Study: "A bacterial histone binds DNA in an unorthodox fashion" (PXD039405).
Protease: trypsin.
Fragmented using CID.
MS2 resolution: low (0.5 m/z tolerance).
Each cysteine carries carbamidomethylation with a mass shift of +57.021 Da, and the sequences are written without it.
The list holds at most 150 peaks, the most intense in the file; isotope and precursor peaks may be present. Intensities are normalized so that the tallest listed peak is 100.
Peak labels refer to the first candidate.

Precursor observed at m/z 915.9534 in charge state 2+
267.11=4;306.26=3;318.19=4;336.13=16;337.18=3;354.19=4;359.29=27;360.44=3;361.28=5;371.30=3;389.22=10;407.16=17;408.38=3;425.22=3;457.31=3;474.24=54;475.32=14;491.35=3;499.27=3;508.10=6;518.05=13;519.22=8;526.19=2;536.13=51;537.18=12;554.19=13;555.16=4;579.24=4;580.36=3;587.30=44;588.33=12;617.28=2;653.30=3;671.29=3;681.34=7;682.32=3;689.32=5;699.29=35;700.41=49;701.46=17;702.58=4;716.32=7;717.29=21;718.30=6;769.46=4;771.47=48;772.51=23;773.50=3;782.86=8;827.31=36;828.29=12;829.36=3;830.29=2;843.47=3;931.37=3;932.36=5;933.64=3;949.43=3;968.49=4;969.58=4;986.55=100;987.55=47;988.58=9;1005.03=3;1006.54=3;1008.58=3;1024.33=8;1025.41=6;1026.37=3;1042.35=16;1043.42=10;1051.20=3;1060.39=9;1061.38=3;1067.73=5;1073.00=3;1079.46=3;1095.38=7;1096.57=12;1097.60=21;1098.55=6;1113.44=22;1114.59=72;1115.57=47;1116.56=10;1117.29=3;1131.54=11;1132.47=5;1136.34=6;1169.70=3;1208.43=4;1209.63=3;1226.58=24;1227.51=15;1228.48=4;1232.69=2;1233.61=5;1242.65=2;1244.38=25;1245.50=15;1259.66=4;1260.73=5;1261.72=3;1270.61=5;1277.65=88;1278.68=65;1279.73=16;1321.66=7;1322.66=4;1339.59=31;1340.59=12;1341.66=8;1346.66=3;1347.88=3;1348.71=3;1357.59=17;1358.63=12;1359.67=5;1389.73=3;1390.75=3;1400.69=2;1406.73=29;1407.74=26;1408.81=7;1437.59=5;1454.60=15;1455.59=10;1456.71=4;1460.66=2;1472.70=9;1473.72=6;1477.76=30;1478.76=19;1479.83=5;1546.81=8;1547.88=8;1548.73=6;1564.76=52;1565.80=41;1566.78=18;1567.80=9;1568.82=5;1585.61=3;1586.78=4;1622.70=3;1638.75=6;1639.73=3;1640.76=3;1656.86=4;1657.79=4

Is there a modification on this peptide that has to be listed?
No, there is none to report.

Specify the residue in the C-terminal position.
R, that is, arginine.

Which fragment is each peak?
359.29,y3
474.24,y4
587.30,y5
700.41,y6
771.47,y7
986.55,y9
1114.59,y10
1277.65,y11
1406.73,y12
1477.76,y13
1564.76,y14
267.11,b2
354.19,b3
425.22,b4
554.19,b5
717.29,b6
932.36,b8
1060.39,b9
1131.54,b10
1357.59,b12
1472.70,b13
1656.86,b15
457.31,y4-NH3
968.49,y9-H2O
969.58,y9-NH3
1096.57,y10-H2O
1097.60,y10-NH3
1259.66,y11-H2O
1260.73,y11-NH3
1389.73,y12-NH3
1546.81,y14-H2O
336.13,b3-H2O
407.16,b4-H2O
536.13,b5-H2O
699.29,b6-H2O
827.31,b7-H2O
1042.35,b9-H2O
1113.44,b10-H2O
1226.58,b11-H2O
1339.59,b12-H2O
1454.60,b13-H2O
1638.75,b15-H2O
526.19,a5
689.32,a6
360.44,y3 13C
475.32,y4 13C
537.18,b5-H2O 13C
555.16,b5 13C
588.33,y5 13C
701.46,y6 13C
718.30,b6 13C
772.51,y7 13C
987.55,y9 13C
1061.38,b9 13C
1098.55,y10-NH3 13C
1115.57,y10 13C
1132.47,b10 13C
1261.72,y11-NH3 13C
1278.68,y11 13C
1358.63,b12 13C
1390.75,y12-NH3 13C
1407.74,y12 13C
1473.72,b13 13C
1478.76,y13 13C
1547.88,y14-H2O 13C
1565.80,y14 13C
1657.79,b15 13C

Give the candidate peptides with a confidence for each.
EHSAEYQSQALIDLAR (prob. 0.99)

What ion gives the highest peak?
m/z 986.55 is labelled y9, which refers to the last 9 residues (SQALIDLAR), charge 1+.

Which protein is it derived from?
2-methylcitrate dehydratase (B9G79_06770, A0A1Z3N741, Bdellovibrio bacteriovorus), residues 285 to 300; it is shared, with other genes numbering 3.

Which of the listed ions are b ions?
b2, b3, b4, b5, b6, b8, b9, b10, b12, b13 and b15.